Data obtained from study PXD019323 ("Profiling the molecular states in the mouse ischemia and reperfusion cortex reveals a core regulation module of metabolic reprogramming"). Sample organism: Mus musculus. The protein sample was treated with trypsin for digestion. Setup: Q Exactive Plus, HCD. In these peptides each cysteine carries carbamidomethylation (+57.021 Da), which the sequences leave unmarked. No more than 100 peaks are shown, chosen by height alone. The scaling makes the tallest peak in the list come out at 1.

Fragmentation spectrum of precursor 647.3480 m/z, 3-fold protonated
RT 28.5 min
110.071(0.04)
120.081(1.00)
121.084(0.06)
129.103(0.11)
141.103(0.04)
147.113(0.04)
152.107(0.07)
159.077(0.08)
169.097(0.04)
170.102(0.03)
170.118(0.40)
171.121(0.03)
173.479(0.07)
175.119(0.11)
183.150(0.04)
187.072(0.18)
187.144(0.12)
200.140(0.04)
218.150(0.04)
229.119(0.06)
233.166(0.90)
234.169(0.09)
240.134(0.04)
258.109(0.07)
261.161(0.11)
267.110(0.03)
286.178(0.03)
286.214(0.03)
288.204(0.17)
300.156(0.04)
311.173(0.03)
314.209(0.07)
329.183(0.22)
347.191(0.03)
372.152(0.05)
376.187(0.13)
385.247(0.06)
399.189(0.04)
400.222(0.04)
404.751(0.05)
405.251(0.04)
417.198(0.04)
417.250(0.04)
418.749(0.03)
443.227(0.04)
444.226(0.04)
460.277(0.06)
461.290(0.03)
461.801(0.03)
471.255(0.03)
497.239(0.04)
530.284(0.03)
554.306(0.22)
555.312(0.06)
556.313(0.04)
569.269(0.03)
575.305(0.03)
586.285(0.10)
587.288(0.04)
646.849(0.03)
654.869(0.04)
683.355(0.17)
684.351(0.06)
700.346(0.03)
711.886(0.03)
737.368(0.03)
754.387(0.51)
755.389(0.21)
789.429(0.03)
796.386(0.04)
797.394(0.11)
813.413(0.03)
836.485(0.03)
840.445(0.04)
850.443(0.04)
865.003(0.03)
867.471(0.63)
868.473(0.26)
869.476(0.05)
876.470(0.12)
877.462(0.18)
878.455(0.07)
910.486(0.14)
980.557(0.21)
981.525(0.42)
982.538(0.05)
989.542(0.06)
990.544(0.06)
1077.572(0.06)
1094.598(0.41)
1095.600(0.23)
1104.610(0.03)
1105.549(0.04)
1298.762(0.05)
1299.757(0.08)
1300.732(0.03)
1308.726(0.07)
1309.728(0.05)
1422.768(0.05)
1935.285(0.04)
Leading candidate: FIDAANK(hib)NIIAEHEIR (90%)
Mods: hydroxyisobutyrylation on K7 | Chemical formula: C86H138N24O27 | Theoretical neutral mass: 1939.0163 Da | Mass error: +3.0 ppm | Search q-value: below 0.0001 | Organism: Mus musculus | Observed mass: 1939.022 Da
Interpreted peaks:
110.071 immonium H
120.081 immonium F
121.084 immonium F M+1
159.077 int. DA-CO
175.119 y1
187.072 int. DA
229.119 int. ID
233.166 a2
234.169 a2 M+1
258.109 int. DAA
261.161 b2
267.110 int. EH
288.204 y2
300.156 int. IDA
329.183 int. NK(hib)
372.152 int. DAAN
376.187 b3
400.222 y3-NH3
417.250 y3
443.227 int. NK(hib)N
471.255 int. AANK(hib)
554.306 y4
555.312 y4 M+1
556.313 int. NK(hib)NI
654.869 y10^2
683.355 y5
711.886 y11^2
737.368 y6-NH3
754.387 y6
755.389 y6 M+1
840.445 y14^2
850.443 y7-NH3
867.471 y7
868.473 y7 M+1
869.476 y7 M+2
980.557 y8
1077.572 y9-NH3
1094.598 y9
1095.600 y9 M+1
1308.726 y10
1309.728 y10 M+1
1422.768 y11